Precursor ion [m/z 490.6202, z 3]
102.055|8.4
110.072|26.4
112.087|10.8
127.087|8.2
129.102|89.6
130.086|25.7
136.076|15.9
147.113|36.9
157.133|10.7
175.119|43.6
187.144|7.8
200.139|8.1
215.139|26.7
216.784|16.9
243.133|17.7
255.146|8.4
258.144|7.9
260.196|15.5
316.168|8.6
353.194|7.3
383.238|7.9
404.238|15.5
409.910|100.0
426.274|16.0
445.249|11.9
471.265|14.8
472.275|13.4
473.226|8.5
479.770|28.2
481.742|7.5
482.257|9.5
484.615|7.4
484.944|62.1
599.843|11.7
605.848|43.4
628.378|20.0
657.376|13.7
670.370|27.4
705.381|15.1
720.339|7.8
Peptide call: LELRPRPHQAPR - 99%
Mods: none | Backbone bonds with an ion: 6 of 11 | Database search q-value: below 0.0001 | Order not shown by the fragments: L1-E2, L3-R4, P5-R6, P7-H8, Q9-A10
Peak identities:
102.055: Imm-E
110.072: Imm-H
112.087: Imm-R-NH3
175.119: y1
215.139: a2
243.133: b2
255.146: y2-NH3
353.194: y6^2
383.238: b6^2
409.910: y10^3
471.265: y4
479.770: y8^2
484.615: prec-H2O^3
484.944: prec-NH3^3
599.843: b10^2
605.848: y10-NH3^2
670.370: y11-NH3^2
705.381: y6

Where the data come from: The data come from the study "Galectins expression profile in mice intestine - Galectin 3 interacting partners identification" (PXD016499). The biological source of the sample is Mus musculus. Conditions of this sample: strain: C57BL/6; material: jejunum enterocytes. Proteins were digested with trypsin. The technique used to fragment the peptides was HCD.